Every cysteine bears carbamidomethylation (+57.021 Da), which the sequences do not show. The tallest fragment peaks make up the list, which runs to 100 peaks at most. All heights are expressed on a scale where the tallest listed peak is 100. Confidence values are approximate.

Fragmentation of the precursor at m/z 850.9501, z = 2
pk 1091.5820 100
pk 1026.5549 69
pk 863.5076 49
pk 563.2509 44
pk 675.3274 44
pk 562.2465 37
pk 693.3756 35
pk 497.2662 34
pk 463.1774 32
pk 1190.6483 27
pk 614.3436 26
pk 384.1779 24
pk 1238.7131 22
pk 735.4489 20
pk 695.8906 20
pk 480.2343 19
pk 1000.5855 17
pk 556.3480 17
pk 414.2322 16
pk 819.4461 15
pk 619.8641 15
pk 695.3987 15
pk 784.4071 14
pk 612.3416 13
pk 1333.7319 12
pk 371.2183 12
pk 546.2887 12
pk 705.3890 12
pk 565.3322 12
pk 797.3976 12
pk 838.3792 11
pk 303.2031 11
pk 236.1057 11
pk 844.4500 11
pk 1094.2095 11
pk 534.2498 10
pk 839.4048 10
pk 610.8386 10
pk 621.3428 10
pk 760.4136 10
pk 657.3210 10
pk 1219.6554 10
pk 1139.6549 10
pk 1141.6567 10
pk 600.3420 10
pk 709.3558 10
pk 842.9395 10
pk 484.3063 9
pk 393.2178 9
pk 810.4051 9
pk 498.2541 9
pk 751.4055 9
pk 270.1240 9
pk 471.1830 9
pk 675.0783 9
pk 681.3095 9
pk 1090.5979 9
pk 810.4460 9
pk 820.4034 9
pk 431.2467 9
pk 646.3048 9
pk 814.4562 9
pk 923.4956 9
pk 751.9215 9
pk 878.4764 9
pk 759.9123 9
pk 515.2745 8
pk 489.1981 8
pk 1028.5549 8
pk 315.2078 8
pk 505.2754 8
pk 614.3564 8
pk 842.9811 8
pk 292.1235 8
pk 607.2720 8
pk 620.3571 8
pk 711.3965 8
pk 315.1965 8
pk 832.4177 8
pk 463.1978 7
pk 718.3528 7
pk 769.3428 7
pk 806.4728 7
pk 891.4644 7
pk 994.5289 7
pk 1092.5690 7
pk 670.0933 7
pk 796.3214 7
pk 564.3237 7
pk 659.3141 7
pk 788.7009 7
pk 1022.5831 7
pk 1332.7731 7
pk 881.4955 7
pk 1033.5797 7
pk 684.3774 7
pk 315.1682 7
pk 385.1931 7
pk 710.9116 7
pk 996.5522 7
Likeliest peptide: TDVM[Oxidation]VIYGAVALHAPK (99%)
Theoretical neutral mass: 1699.8967 Da | Precursor mass error: -6.5 ppm | Bond coverage: 9 of 15 | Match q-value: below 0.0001 | Neutral mass: 1699.886 Da
Fragment ions: y3 at 315.2078, y5 at 565.3322, y7 at 735.4489, y8 at 806.4728, y9 at 863.5076, y10 at 1026.5549, y11 at 1139.6549, y12 at 1238.7131, y12²⁺ at 619.8641, y13²⁺ at 693.3756, b4 at 463.1774, b5 at 562.2465, b6 at 675.3274, b7 at 838.3792, y10-NH3²⁺ at 505.2754, b5-CH4SO at 498.2541, b6-H2O at 657.3210, b7-H2O at 820.4034, a5 at 534.2498, internal-YGA at 292.1235, internal-ALHA at 393.2178

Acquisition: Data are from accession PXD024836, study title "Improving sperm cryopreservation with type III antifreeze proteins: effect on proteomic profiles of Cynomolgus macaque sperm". The sample: organism: Macaca fascicularis; material: sperm. Digestion protease: trypsin. The instrument was timsTOF Pro.